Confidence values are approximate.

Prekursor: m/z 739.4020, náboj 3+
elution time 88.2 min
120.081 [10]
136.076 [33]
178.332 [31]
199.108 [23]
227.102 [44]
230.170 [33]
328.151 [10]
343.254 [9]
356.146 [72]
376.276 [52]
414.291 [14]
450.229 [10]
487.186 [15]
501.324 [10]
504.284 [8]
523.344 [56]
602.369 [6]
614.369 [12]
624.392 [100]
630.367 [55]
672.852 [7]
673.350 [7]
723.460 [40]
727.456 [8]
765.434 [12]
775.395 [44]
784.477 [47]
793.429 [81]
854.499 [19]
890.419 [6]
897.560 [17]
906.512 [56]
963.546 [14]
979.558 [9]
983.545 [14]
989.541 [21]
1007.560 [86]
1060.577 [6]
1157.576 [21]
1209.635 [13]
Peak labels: 376.276 is y1 +K(tmt); 523.344 is y2 +F; 624.392 is y3 +T; 723.460 is y4 +V; 854.499 is y5 +M; 983.545 is y6 +E; 1209.635 is y8 +PE; 343.254 is b1 +(tmt)-L; 414.291 is b2 +A; 501.324 is b3 +S; 630.367 is b4 +E; 793.429 is b5 +Y; 906.512 is b6 +L; 1007.560 is b7 +T; 989.541 is b7-H2O; 602.369 is a4; 765.434 is a5; 199.108 is TP internal; 227.102 is PE internal; 328.151 is TPE internal; 356.146 is PEE internal; 487.186 is PEEM internal; 120.081 is F immonium; 136.076 is Y immonium; 230.170 is cleaved tag
Likeliest peptide: (tmt)-LASEYLTPEEMVTFK(tmt) (prob. 99%)
PTMs: a TMT 6/10/11-plex tag on the N-terminus and a TMT 6/10/11-plex tag on K15 | Precursor mass error: -0.5 ppm | Intensity explained: 78% | Bonds covered: 13 of 14 | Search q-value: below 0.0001 | Source protein: U4/U6.U5 tri-snRNP-associated protein 1 (SART1, O43290) | Position in protein: 386-400 | Order not shown by the fragments: P8-E9

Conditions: Sample source (organism): Homo sapiens. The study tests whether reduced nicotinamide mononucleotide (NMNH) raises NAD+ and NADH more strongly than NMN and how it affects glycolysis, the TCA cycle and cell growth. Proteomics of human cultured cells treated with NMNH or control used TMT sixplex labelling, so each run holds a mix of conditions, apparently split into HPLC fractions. Experimental condition: material: cultured cells. The proteins had been digested by trypsin. The peptide ions were fragmented by HCD; the mass spectrometer was Orbitrap Fusion Lumos.